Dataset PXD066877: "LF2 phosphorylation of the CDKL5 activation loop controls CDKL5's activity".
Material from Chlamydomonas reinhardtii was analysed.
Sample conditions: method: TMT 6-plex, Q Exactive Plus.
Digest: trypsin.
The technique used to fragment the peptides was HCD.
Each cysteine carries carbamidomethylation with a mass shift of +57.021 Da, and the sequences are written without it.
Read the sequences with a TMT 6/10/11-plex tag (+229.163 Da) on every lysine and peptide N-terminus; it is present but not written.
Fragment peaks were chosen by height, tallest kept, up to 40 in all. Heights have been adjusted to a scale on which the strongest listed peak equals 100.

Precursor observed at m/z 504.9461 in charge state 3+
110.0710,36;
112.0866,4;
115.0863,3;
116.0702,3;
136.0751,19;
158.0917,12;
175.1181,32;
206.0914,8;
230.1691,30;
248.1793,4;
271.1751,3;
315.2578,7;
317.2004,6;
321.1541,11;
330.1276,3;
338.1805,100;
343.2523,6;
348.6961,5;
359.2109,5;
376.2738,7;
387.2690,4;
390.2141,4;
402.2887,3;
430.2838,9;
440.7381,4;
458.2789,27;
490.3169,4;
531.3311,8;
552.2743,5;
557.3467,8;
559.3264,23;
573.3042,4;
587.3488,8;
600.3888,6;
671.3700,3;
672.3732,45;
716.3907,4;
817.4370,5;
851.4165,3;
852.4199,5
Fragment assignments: 110.0710 imm H, 175.1181 y1, 230.1691 intact tag, 559.3264 b3, 158.0917 y1-NH3, 430.2838 b2, 587.3488 y5, 531.3311 a3, 317.2004 b1, 817.4370 y7, 348.6961 b4^2, 716.3907 y6, 390.2141 b5-H2O^2, 112.0866 imm R-NH3, 387.2690 y3, 330.1276 int EAE, 402.2887 a2, 271.1751 y2-NH3
Proposed peptide: SLEHTEAEVLR, secure, 99%
Modified residues: only the fixed ones
Theoretical neutral mass: 1511.8147 Da
Precursor mass error: +1.2 ppm
Explained intensity: 41%
Bonds covered: 8 of 10
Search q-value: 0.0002
Observed mass: 1511.816 Da